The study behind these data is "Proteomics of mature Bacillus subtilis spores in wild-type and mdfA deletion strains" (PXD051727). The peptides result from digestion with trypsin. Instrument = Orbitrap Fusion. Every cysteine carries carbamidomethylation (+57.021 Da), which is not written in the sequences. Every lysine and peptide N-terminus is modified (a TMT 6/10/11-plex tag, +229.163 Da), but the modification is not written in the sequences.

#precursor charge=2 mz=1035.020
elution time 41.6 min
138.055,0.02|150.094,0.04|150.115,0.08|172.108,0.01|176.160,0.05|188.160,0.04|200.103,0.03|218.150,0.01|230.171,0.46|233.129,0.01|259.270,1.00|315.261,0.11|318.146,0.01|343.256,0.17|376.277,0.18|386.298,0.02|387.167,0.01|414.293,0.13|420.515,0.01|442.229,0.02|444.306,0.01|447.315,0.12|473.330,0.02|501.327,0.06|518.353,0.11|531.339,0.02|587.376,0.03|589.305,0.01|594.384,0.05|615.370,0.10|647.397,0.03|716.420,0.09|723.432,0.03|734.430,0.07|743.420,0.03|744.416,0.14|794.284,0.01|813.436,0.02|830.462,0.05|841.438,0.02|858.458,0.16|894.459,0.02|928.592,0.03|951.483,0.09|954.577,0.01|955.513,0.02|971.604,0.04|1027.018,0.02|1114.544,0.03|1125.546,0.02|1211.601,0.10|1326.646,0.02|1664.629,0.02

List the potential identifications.
LASNENPYGCSEAAK
Est. probability: 0.99

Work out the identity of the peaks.
* 376.28 = y_1
* 447.32 = y_2
* 518.35 = y_3
* 647.40 = y_4
* 734.43 = y_5
* 894.46 = y_6
* 951.48 = y_7
* 1114.54 = y_8
* 1211.60 = y_9
* 343.26 = b_1
* 414.29 = b_2
* 501.33 = b_3
* 615.37 = b_4
* 744.42 = b_5
* 858.46 = b_6
* 955.51 = b_7
* 716.42 = y_5-H2O
* 841.44 = b_6-NH3
* 315.26 = a_1
* 386.30 = a_2
* 473.33 = a_3
* 587.38 = a_4
* 830.46 = a_6
* 318.15 = int. PYG
* 230.17 = cleaved tag

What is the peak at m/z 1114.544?
m/z 1114.544 represents y_8, namely the last 8 residues (YGCSEAAK), charge 1+.

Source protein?
Histidinol-phosphate aminotransferase (hisC, P17731), residues 34 to 48.

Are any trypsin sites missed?
Missed cleavages: none.

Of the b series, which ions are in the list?
b1, b2, b3, b4, b5, b6 and b7.